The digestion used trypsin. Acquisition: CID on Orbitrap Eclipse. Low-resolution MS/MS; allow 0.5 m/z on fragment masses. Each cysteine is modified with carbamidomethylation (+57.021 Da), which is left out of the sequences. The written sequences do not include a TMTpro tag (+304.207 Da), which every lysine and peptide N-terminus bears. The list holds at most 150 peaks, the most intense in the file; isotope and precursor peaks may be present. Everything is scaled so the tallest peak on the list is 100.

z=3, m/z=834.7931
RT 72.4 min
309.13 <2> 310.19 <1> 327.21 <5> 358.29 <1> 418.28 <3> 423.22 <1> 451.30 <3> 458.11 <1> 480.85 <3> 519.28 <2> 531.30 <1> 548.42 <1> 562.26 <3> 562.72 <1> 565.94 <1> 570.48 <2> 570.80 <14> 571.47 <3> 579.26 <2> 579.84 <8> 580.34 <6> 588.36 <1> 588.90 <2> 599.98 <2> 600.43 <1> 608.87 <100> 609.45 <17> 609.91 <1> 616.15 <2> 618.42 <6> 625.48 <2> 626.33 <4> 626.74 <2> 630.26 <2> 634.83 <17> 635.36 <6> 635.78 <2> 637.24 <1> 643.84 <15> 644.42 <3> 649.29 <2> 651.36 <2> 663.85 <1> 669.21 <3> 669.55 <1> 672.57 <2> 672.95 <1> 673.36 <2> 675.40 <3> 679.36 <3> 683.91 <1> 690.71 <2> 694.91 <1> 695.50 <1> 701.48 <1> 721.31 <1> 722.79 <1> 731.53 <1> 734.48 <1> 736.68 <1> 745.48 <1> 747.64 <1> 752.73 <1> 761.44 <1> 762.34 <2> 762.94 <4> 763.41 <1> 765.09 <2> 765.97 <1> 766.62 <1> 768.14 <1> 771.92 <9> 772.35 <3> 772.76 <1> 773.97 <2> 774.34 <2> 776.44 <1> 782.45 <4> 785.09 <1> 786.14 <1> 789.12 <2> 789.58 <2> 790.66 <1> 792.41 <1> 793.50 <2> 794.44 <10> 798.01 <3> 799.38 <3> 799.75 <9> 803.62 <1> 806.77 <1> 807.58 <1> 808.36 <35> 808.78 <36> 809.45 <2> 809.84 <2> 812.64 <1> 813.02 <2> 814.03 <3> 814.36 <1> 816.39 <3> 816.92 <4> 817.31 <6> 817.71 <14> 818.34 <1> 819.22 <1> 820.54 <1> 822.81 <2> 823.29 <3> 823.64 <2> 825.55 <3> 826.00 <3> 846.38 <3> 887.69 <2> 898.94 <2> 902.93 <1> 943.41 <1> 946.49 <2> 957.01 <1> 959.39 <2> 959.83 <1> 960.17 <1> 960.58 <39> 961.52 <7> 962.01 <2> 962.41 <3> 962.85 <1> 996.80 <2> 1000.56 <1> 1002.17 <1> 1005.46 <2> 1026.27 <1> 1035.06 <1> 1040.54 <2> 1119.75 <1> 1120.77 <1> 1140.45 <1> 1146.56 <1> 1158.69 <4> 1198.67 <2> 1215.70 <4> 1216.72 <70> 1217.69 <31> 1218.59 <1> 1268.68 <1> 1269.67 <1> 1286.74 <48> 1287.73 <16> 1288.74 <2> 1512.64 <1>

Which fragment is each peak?
451.30: y1+ +K; 580.34: y2+ +E; 679.36: y3+ +V; 794.44: y4+ +D; 1216.72: y8+; 608.87: y8++; 771.92: y11++ +PTQ; 418.28: b1+ +L; 618.42: b3+ +TV; 675.40: b4+ +G; 960.58: b8+; 1158.69: b10+ +PT; 579.84: b10++; 1286.74: b11+ +Q; 643.84: b11++; 762.94: y11-H2O++; 570.80: b10-H2O++; 634.83: b11-H2O++; 961.52: b8+ isotope; 1217.69: y8+ isotope; 1287.73: b11+ isotope

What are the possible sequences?
LTVGGGGNPTQPPDIDVEK
Confidence in the match: 0.99

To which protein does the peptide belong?
Bifunctional protein (KY5_1314c, A0A291Q3Z8), residues 619 to 637.

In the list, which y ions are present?
y1, y2, y3, y4, y8 and y11.

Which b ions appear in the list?
b1, b3, b4, b8, b10 and b11.

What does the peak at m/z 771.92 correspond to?
The ion at m/z 771.92 is y11++, corresponding to the last 11 residues (PTQPPDIDVEK), charge 2+.